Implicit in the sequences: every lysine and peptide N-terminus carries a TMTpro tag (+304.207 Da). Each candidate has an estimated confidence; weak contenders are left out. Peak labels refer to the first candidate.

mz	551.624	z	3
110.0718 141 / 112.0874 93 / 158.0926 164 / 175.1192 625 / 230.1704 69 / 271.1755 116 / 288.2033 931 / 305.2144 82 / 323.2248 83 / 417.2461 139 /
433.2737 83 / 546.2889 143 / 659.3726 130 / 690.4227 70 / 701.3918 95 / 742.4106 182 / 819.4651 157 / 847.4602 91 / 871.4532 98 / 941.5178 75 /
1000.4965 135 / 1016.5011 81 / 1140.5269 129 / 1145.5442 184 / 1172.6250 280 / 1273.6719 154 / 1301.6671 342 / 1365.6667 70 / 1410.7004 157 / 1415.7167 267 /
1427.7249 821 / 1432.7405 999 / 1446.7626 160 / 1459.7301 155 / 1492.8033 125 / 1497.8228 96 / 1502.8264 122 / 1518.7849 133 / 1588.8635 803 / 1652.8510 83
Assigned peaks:
175.1192 → y1 +R
288.2033 → y2 +I
417.2461 → y3 +E
546.2889 → y4 +E
659.3726 → y5 +L
433.2737 → b1 +Q
847.4602 → b4 +REE
1365.6667 → b8
158.0926 → y1-NH3
271.1755 → y2-NH3
742.4106 → y6-CH4SO
871.4532 → y7-CH4SO
1000.4965 → y8-CH4SO
701.3918 → b3-NH3
1172.6250 → b7-CH4SO
1301.6671 → b8-CH4SO
690.4227 → a3
819.4651 → a4
1652.8510 → parent
112.0874 → imm(R-NH3)
305.2144 → cleaved tag
Hits: {"QREEM(ox)LEEIR": "high, 99%"}
Molecular formula: C62[13C]7H118N18[15N]2O24S
Calculated monoisotopic mass: 1651.8524 Da
Species: Homo sapiens
Precursor neutral mass: 1651.850 Da

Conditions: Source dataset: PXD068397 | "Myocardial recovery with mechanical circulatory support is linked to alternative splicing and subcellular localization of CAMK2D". Source species: Homo sapiens. The proteins underwent trypsin digestion. Spectra were acquired on Q Exactive HF-X. Fragment peaks have been charge-reduced to 1+ wherever their charge could be determined.